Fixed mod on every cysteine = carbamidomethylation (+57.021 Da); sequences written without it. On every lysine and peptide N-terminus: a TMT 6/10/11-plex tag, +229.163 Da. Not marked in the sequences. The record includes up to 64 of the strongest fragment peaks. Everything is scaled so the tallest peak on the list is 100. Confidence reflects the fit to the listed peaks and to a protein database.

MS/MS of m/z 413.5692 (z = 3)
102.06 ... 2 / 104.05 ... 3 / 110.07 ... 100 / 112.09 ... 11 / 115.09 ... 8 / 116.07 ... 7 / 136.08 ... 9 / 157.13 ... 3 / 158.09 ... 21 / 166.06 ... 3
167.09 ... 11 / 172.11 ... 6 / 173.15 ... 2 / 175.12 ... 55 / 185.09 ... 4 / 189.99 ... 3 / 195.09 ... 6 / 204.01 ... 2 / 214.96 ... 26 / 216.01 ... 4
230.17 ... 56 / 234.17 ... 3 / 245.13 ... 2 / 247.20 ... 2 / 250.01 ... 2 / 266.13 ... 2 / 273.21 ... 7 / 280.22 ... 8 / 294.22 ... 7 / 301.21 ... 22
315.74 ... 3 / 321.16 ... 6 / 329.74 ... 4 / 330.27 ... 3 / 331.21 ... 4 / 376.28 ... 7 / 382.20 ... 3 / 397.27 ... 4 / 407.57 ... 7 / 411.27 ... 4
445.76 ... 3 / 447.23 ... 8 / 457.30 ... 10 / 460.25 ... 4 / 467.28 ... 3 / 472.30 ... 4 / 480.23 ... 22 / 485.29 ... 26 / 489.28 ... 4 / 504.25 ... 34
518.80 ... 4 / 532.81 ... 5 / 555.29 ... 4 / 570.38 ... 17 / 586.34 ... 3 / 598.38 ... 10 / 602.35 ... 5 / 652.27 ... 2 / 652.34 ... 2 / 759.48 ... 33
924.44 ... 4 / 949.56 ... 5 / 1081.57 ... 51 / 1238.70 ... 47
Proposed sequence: KGDMSSR
P(correct): 0.95
PTMs: only the fixed ones
Theoretical neutral mass: 1237.6855 Da
Precursor mass error: +0.3 ppm
Explained intensity: 36%
Protein: Periodic tryptophan protein 2 homolog (PWP2, Q15269)
Protein's organism: Homo sapiens
Annotated peaks:
230.17 → whole tag
175.12 → y(1)
1238.70 → precursor
759.48 → b(3)
480.23 → y(4)
158.09 → y(1)-NH3
112.09 → immonium R-NH3
294.22 → b(1)^2
407.57 → precursor-H2O^3
489.28 → b(5)^2
104.05 → immonium M
445.76 → b(4)^2
652.27 → y(6)
245.13 → y(2)-NH3

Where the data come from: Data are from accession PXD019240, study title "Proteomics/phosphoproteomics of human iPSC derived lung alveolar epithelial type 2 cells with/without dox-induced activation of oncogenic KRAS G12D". Sample organism: Homo sapiens. Experimental condition: strain: iPSC line with NKX2-1 GFP and SFTPC tdTomato reporters; material: iPSC-derived alveolar epithelial type 2 cells; genotype: doxycycline-inducible KRAS G12D in AAVS1; extract: whole proteome; tmt mix: doxycycline vs vehicle. Enzyme used for proteolysis: trypsin. Instrument used: Q Exactive HF-X. The software merged each recognised isotope cluster into one peak at charge 1.